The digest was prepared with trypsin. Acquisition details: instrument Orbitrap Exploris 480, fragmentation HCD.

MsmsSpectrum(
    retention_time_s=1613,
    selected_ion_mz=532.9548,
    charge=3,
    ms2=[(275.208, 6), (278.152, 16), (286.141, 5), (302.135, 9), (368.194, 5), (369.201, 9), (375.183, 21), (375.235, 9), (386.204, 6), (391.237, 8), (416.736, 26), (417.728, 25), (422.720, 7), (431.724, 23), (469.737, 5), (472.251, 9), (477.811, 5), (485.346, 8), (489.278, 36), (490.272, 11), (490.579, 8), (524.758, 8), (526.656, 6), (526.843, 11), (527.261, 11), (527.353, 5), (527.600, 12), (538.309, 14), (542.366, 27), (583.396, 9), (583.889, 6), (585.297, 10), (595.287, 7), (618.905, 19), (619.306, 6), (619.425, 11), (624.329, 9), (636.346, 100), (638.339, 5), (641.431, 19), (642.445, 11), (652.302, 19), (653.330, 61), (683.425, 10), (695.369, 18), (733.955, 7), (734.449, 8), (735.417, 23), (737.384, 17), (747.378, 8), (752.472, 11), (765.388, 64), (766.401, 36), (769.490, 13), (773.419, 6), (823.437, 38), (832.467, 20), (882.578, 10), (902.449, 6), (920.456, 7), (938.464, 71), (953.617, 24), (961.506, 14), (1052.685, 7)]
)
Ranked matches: {"GGTEHLGLPVFNTVR": "99%"}
Modifications: none
Elemental formula: C71H113N21O21
Precursor mass error: +0.4 ppm
Matched intensity: 40%
Backbone bonds with an ion: 7 of 14
Order not shown by the fragments: G1-L6, T13-R15
What each peak is:
636.346 y5
765.388 b8
653.330 b13-18(2+)
489.278 y4
416.736 y7(2+)
431.724 b9(2+)
735.417 y6
832.467 y7
652.302 b7
961.506 b10
375.235 y3
472.251 y4-17
747.378 b8-18
422.720 b9-18(2+)
595.287 b6
Likely also present: GATEALVALQVGPLKK (3+, m/z 532.32): y2 275.208, y4 485.346, y5 542.366, y6 641.431, y7 769.490, y8 882.578, y9 953.617, y10 1052.685